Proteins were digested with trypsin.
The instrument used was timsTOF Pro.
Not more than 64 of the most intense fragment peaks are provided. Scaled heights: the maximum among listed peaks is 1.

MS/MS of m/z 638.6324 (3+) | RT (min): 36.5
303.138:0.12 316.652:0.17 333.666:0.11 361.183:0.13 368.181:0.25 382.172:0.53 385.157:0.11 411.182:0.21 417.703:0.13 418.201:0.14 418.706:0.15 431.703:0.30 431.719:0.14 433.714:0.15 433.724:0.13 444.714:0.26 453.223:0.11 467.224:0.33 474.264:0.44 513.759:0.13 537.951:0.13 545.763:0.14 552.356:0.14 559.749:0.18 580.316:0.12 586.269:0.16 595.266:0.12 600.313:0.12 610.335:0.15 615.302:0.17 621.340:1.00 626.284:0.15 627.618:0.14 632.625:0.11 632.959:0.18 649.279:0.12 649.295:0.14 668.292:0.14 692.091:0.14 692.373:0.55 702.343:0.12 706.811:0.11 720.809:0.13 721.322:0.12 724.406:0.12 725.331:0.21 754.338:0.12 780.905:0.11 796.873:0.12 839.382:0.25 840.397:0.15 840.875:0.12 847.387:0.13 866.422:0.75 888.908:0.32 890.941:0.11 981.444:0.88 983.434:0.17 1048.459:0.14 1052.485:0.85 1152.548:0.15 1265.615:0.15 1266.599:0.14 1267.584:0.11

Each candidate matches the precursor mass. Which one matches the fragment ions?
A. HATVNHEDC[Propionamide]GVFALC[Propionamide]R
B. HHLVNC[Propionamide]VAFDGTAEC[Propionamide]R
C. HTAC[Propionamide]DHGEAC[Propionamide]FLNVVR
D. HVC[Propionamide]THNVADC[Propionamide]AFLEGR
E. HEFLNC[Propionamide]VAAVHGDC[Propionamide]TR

HVC[Propionamide]THNVADC[Propionamide]AFLEGR, option D.

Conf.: 0.99
Assigned peaks: 361.18 -> y3, 382.17 -> b6²⁺, 411.18 -> b3, 431.70 -> b7²⁺, 433.71 -> y7²⁺, 467.22 -> b8²⁺, 474.26 -> y4, 621.34 -> y5, 632.63 -> precursor-H2O³⁺, 632.96 -> precursor-NH3³⁺, 649.30 -> b5, 692.37 -> y6, 720.81 -> b12²⁺, 839.38 -> y14²⁺, 866.42 -> y7, 888.91 -> y15²⁺, 981.44 -> y8, 1048.46 -> b9, 1052.49 -> y9, 1265.62 -> y11